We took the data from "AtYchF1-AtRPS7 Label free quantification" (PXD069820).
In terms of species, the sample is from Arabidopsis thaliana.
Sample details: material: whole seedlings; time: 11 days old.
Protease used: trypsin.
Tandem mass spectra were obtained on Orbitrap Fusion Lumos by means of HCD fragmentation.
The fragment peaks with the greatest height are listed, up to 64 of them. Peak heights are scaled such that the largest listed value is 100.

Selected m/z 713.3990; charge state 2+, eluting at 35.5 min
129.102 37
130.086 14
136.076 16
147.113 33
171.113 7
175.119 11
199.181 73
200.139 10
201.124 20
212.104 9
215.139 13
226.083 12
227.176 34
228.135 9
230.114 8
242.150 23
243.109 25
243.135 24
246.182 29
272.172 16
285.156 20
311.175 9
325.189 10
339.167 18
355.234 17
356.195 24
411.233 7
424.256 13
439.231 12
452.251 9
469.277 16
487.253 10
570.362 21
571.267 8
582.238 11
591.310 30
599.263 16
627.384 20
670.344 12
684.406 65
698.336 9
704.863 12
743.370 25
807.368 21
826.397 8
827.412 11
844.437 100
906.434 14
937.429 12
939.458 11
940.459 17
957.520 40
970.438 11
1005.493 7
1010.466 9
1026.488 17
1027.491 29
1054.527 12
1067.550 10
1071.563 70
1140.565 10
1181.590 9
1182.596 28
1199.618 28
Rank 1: ILQNLC(cam)GGPNIVK (prob. 99%)
Mods: carbamidomethylation on C6; Calculated mass: 1424.7810 Da; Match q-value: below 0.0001; Order taken from the database: P9-I11
Assignments:
129.10 → y1-H2O
130.09 → y1-NH3
147.11 → y1
199.18 → a2
200.14 → int(NL-CO)
212.10 → int(PN)
227.18 → b2
228.14 → int(NL)
242.15 → int(LQ)
243.11 → int(QN)
246.18 → y2
325.19 → int(PNI)
355.23 → b3
356.20 → int(LQN)
424.26 → int(PNIV)
452.25 → b4-NH3
469.28 → b4
570.36 → y5
627.38 → y6
684.41 → y7
827.41 → y8-NH3
844.44 → y8
957.52 → y9
1054.53 → y10-NH3
1071.56 → y10
1182.60 → y11-NH3
1199.62 → y11